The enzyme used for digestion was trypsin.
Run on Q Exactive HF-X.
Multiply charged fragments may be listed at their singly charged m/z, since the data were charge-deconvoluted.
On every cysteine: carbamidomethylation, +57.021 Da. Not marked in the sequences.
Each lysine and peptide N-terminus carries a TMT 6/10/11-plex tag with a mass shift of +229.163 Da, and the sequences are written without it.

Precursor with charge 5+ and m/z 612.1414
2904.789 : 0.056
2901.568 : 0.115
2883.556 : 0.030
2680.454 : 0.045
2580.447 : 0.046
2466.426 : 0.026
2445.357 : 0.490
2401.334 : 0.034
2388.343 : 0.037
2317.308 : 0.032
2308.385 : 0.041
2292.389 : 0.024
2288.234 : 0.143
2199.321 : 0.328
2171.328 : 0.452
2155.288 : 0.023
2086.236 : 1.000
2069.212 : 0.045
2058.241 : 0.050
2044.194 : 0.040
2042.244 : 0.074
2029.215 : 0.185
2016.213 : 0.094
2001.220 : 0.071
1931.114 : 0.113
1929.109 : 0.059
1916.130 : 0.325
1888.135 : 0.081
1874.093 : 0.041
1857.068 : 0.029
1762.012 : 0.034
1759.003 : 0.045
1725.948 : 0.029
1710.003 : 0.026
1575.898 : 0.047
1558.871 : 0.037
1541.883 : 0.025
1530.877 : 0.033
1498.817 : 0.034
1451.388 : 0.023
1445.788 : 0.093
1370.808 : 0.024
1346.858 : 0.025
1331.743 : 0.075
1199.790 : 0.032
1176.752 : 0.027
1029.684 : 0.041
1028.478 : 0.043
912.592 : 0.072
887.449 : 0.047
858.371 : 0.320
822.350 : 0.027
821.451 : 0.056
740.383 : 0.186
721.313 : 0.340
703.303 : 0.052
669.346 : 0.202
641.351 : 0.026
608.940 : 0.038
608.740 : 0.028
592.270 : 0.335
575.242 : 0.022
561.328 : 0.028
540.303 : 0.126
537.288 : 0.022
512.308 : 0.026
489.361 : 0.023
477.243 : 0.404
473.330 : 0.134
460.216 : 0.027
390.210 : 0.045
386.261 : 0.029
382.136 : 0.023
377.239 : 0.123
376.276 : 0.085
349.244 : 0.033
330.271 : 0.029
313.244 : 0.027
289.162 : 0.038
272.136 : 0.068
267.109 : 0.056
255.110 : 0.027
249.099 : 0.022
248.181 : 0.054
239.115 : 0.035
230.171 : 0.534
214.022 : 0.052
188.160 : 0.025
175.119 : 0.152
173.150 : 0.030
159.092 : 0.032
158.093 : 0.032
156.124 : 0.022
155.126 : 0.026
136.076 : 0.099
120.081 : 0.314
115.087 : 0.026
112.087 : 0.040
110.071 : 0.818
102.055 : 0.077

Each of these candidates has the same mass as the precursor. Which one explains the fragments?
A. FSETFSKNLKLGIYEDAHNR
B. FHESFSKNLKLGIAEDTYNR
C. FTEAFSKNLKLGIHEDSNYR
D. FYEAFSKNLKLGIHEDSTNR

FYEAFSKNLKLGIHEDSTNR, labeled D.

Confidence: very strong, 99%
Assignments:
m/z 2086.236: b12+
m/z 110.071: immonium H
m/z 230.171: cleaved tag
m/z 2171.328: a13+
m/z 477.243: y4+
m/z 721.313: y6+
m/z 592.270: y5+
m/z 2199.321: b13+
m/z 1916.130: b10+
m/z 858.371: y7+
m/z 120.081: immonium F
m/z 669.346: b3+
m/z 740.383: b4+
m/z 2029.215: b11+
m/z 175.119: y1+
m/z 540.303: b2+
m/z 377.239: b1+
m/z 136.076: immonium Y
m/z 1445.788: b8+
m/z 1888.135: a10+
m/z 102.055: immonium E
m/z 1331.743: b7+
m/z 2001.220: a11+
m/z 272.136: y2-NH3+
m/z 267.109: internal HE
m/z 703.303: y6-H2O+
m/z 2058.241: a12+
m/z 887.449: b5+
m/z 2580.447: b16+
m/z 390.210: y3+
m/z 2069.212: b12-NH3+
m/z 2680.454: y19+
m/z 1028.478: y9+
m/z 112.087: immonium R-NH3
m/z 289.162: y2+
m/z 608.940: p-NH3^5 M+1
m/z 1558.871: b9+
m/z 2388.343: y17+
m/z 239.115: internal HE-CO
m/z 1498.817: y11+
m/z 349.244: a1+
m/z 1530.877: a9+
m/z 158.093: y1-NH3+
m/z 2317.308: y16+
m/z 1725.948: y13+
m/z 608.740: p-NH3^5
m/z 460.216: y4-NH3+
m/z 641.351: a3+
m/z 512.308: a2+
m/z 382.136: internal HED
m/z 575.242: y5-NH3+
m/z 249.099: internal HE-H2O